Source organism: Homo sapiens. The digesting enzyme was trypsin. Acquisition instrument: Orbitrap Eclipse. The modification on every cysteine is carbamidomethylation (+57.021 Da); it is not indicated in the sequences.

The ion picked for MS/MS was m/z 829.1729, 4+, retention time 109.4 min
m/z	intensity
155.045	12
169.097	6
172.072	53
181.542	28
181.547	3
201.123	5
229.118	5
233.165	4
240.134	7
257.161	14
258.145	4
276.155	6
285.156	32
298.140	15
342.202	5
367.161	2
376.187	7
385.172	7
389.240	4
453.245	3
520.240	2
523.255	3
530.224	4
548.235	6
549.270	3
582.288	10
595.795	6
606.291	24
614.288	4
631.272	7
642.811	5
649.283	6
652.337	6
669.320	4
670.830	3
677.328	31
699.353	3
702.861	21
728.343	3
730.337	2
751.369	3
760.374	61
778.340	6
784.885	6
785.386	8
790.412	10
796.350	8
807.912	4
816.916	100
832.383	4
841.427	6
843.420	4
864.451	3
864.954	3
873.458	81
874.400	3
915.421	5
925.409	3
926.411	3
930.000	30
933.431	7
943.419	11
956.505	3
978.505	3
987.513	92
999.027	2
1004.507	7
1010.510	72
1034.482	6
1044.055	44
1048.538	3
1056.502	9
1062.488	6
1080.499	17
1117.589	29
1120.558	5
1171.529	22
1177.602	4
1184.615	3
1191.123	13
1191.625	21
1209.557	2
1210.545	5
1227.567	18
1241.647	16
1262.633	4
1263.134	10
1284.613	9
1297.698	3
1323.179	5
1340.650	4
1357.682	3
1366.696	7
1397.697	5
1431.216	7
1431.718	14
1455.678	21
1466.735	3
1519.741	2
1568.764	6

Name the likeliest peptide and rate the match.
GNIPAESYTFFIDILLDTIRDEIAGCIEK
Reliability: confident

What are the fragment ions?
  155.045 b2-NH3+
  169.097 int(PA)
  172.072 b2+
  201.123 int(ID-CO)
  229.118 int(ID)
  257.161 a3+
  258.145 y2-H2O+
  276.155 y2+
  285.156 b3+
  298.140 int(PAE)
  342.202 int(IDI)
  376.187 int(FID)
  385.172 int(PAES)
  389.240 y3+
  453.245 b5+
  523.255 int(FFID)
  548.235 int(PAESY)
  549.270 y4+
  582.288 b6+
  595.795 y10++
  606.291 y5+
  649.283 int(PAESYT)
  652.337 y11++
  669.320 b7+
  677.328 y6+
  702.861 y12++
  751.369 y13-H2O++
  760.374 y13++
  790.412 y7+
  807.912 y14-H2O++
  816.916 y14++
  832.383 b8+
  864.451 y15-H2O++
  864.954 y15-H2O++ iso1
  873.458 y15++
  915.421 b9-H2O+
  930.000 y16++
  933.431 b9+
  978.505 y17-H2O++
  987.513 y17++
  1010.510 y26+++
  1034.482 y9+
  1044.055 y18++
  1062.488 b10-H2O+
  1080.499 b10+
  1117.589 y19++
  1191.123 y20++
  1191.625 y20++ iso1
  1209.557 b11-H2O+
  1210.545 b11-NH3+
  1227.567 b11+
  1241.647 y21++
  1262.633 b22++
  1263.134 b22++ iso1
  1323.179 y22++
  1340.650 b12+
  1357.682 y23-H2O++
  1366.696 y23++
  1431.216 y24++
  1431.718 y24++ iso1
  1455.678 b13+
  1466.735 y25++
  1519.741 y13+
  1568.764 b14+

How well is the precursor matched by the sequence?
m/z (calc) = 829.1720; error = +1.1 ppm.

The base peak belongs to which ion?
What appears at m/z 816.916 is y14++, namely the last 14 residues (LDTIRDEIAGCIEK), charge 2+.

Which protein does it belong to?
26S proteasome non-ATPase regulatory subunit 8 (PSMD8, P48556), residues 249 to 277.

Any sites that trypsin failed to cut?
1: after R20.